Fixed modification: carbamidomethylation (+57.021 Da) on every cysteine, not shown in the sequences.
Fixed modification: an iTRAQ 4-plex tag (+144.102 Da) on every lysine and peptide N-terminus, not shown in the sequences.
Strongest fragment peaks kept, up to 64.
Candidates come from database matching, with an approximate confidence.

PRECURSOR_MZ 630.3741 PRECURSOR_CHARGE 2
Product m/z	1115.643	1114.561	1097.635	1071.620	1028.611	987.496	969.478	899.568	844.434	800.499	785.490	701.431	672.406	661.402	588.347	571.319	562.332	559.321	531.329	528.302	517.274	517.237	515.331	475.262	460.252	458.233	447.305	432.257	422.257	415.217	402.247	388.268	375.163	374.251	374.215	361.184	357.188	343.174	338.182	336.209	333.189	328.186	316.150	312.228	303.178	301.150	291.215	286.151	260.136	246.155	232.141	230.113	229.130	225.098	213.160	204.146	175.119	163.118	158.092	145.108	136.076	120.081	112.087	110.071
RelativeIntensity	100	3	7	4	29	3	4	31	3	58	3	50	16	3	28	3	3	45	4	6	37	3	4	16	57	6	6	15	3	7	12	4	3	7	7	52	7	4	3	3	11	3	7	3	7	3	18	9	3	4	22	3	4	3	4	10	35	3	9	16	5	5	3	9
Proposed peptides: {"SEVVIITAGAR": 0.99}
Chemical formula: C52[13C]3H98N15[15N]O17
Monoisotopic mass: 1258.7367 Da
Explained intensity: 67%
Cleavages seen: 10 of 10
Protein: L-lactate dehydrogenase (Ldhal6b, Q8BVP2)
Protein positions: 139-149
Protein's organism: Mus musculus
Precursor neutral mass: 1258.734 Da
Peptide ends: one end was not made by the enzyme
Order not fixed by the main ion series: none
Annotation: imm. R-NH3 = 112.09 | whole tag = 145.11 | y1-NH3 = 158.09 | y1 = 175.12 | a1 = 204.15 | int(VI) = 213.16 | y2-NH3 = 229.13 | int(TAG) = 230.11 | b1 = 232.14 | y2 = 246.16 | y3-NH3 = 286.15 | int(TAGA) = 301.15 | y3 = 303.18 | int(VVI) = 312.23 | int(EVV) = 328.19 | a2 = 333.19 | b2-H2O = 343.17 | y4-NH3 = 357.19 | b2 = 361.18 | y4 = 374.22 | a3 = 432.26 | y5-NH3 = 458.23 | b3 = 460.25 | y5 = 475.26 | a4 = 531.33 | b4 = 559.32 | y6-NH3 = 571.32 | y6 = 588.35 | b5 = 672.41 | y7 = 701.43 | b6 = 785.49 | y8 = 800.50 | y9 = 899.57 | y10 = 1028.61

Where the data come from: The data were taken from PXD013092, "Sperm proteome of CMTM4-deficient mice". The material is from Mus musculus. Recorded for this sample: material: sperm; itraq mix: Cmtm4 knockout and wild type. The digest was prepared with trypsin. Spectra were acquired on Q Exactive.